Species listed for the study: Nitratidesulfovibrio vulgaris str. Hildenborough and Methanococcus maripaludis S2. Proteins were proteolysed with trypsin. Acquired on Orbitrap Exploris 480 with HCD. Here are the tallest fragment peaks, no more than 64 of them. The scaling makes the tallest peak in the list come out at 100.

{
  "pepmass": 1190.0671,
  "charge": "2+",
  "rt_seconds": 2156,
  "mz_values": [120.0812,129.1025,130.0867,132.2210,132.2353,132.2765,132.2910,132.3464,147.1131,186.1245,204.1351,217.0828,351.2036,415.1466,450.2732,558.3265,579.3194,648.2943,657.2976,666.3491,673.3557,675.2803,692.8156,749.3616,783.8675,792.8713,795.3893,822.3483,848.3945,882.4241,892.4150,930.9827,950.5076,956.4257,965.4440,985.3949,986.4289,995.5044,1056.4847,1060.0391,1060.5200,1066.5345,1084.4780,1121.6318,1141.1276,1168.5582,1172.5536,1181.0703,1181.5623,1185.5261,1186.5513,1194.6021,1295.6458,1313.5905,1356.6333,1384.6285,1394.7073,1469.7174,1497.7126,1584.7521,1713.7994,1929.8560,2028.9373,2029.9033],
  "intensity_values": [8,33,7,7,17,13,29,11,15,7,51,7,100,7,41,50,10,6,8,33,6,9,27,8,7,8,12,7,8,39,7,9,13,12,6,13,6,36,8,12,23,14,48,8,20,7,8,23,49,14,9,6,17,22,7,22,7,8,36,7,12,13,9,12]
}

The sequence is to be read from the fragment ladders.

Taking the precursor at m/z 1190.0671 with its charge of 2+, we get a neutral mass of 2378.120 Da.

y fragments, read from the C-terminus, starting with one water and one proton (19.018):
y1 147.1131: +128.0953 = K
y2 204.1351: +57.0220 = G
y3 351.2036: +147.0685 = F
y4 450.2732: +99.0696 = V
y5 579.3194: +129.0462 = E
y6 666.3491: +87.0297 = S
y7 795.3893: +129.0402 = E
y8 882.4241: +87.0348 = S
y9 995.5044: +113.0803 = L/I
y10 1066.5345: +71.0301 = A
y11 1194.6021: +128.0676 = Q
y12 1295.6458: +101.0437 = T
y13 1394.7073: +99.0615 = V
From the final y ion to the full peptide (MH+): 984.42 = a gap, left open

b series, N-terminal end first, starting from the mass of a proton (1.007):
b ion 675.2803: +674.2730 = a gap, left open
b ion 822.3483: +147.0680 = F
b ion 1084.4780: +262.1297 = maybe V + Y; order not shown
b ion 1185.5261: +101.0481 = T
b ion 1313.5905: +128.0644 = Q
b ion 1384.6285: +71.0380 = A
b ion 1497.7126: +113.0841 = L/I
b ion 1584.7521: +87.0395 = S
b ion 1713.7994: +129.0473 = E
b ion 1929.8560: +216.0566 = maybe D + T, or E + S; order not shown
b ion 2028.9373: +99.0813 = V
Step from the final b ion to the whole peptide (MH+ - H2O): 332.18 = a gap, left open

Across the two ladders, b 822.3483 to the complement of y 1394.7073: 163.08 = Y

Partial sequence: <gap 674.2730>FYVTQALSESEVFGK. Mass does not tell L from I, so L stands for either.

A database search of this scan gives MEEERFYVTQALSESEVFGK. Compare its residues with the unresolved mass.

The gap of 674.2730 is MEEER, calculated 674.269.
Total: 2378.110 Da calculated, 2378.120 Da from the precursor.

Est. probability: 99%
Peak annotations:
y3: 351.20
y2: 204.14
prec-NH3 2+: 1181.56
b8: 1084.48
y4: 450.27
y8: 882.42
y9: 995.50
b12: 1497.71
y6: 666.35
y1-H2O: 129.10
b11 2+: 692.82
prec-H2O 2+: 1181.07
b11: 1384.63
b10: 1313.59
y12: 1295.65
y1: 147.11
y10: 1066.53
b9: 1185.53
b16: 1929.86
y18 2+: 1060.04
b14: 1713.80
b16-H2O 2+: 956.43
y7: 795.39
y5: 579.32
b5: 675.28
b17: 2028.94
y16 2+: 930.98
b14-H2O 2+: 848.39
b13 2+: 792.87
a12: 1469.72
imm(F): 120.08
a8: 1056.48
b12 2+: 749.36
b10 2+: 657.30
a11: 1356.63
y13: 1394.71
b13: 1584.75
SE internal: 217.08
y1-NH3: 130.09
b13-H2O 2+: 783.87
y2-H2O: 186.12
b6: 822.35
y11: 1194.60
b10-H2O 2+: 648.29
b16 2+: 965.44